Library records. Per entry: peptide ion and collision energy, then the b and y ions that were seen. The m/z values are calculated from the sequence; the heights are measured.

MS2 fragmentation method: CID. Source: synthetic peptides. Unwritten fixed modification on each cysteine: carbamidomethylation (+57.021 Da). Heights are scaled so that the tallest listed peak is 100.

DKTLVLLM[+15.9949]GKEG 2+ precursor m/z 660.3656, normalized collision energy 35
205.082 <2>[y2] 244.129 <16>[b2] 325.663 <2>[y6++] 333.177 <15>[y3] 345.177 <13>[b3] 382.205 <2>[y7++] 390.198 <21>[y4] 431.739 <3>[y8++] 458.261 <21>[b4] 465.770 <5>[b8++]
488.281 <2>[y9++] 494.281 <3>[b9++] 537.234 <44>[y5] 557.329 <54>[b5] 558.328 <23>[b10++] 602.852 <84>[y11++] 622.850 <67>[b11++] 650.318 <51>[y6] 670.413 <33>[b6] 763.402 <100>[y7]
783.497 <97>[b7] 862.470 <61>[y8] 930.533 <26>[b8] 975.554 <39>[y9] 987.554 <7>[b9] 1076.602 <61>[y10] 1115.649 <28>[b10]

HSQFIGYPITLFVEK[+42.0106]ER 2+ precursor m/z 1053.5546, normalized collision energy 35
353.157 <2>[b3] 500.225 <7>[b4] 603.310 <3>[y4] 613.309 <13>[b5] 637.361 <4>[y10++] 670.331 <5>[b6] 702.378 <5>[y5] 702.869 <2>[b12++] 718.893 <2>[y11++] 752.403 <1>[b13++]
833.394 <33>[b7] 849.446 <13>[y6] 877.480 <2>[y14++] 901.977 <2>[b15++] 930.447 <2>[b8] 941.509 <3>[y15++] 962.531 <11>[y7] 985.025 <1>[y16++] 1063.578 <7>[y8] 1144.579 <2>[b10]
1176.662 <2>[y9] 1257.663 <7>[b11] 1273.715 <100>[y10] 1404.731 <4>[b12] 1436.778 <22>[y11] 1493.800 <57>[y12] 1503.799 <4>[b13] 1606.884 <15>[y13] 1632.842 <3>[b14] 1753.952 <11>[y14]
1882.011 <7>[y15] 1931.990 <3>[b16] 1969.043 <2>[y16]

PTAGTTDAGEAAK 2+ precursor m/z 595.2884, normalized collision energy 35
199.108 <16>[b2] 218.150 <4>[y2] 270.145 <7>[b3] 289.187 <12>[y3] 327.166 <6>[b4] 418.230 <2>[y4] 428.214 <7>[b5] 475.251 <10>[y5] 496.238 <5>[y11++] 529.262 <7>[b6]
546.288 <47>[y6] 644.289 <23>[b7] 661.315 <18>[y7] 715.326 <3>[b8] 762.363 <42>[y8] 772.347 <1>[b9] 863.411 <26>[y9] 901.390 <8>[b10] 920.432 <55>[y10] 972.427 <4>[b11]
991.469 <100>[y11] 1043.464 <6>[b12] 1092.517 <20>[y12]

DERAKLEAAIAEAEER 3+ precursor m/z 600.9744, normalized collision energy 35
175.119 <1>[y1] 300.659 <1>[b5++] 304.162 <16>[y2] 357.201 <4>[b6++] 401.178 <4>[b3] 409.206 <2>[y7++] 421.722 <9>[b7++] 433.204 <9>[y3] 457.241 <18>[b8++] 472.215 <5>[b4]
492.759 <29>[b9++] 504.241 <26>[y4] 549.301 <56>[b10++] 584.820 <14>[b11++] 633.284 <44>[y5] 649.341 <7>[b12++] 684.859 <5>[b13++] 704.321 <100>[y6] 713.394 <7>[b6] 749.381 <16>[b14++]
813.902 <5>[b15++] 817.405 <37>[y7] 842.437 <7>[b7] 843.444 <3>[y15++] 888.442 <16>[y8] 913.474 <6>[b8] 959.479 <8>[y9] 984.511 <5>[b9] 1097.595 <1>[b10]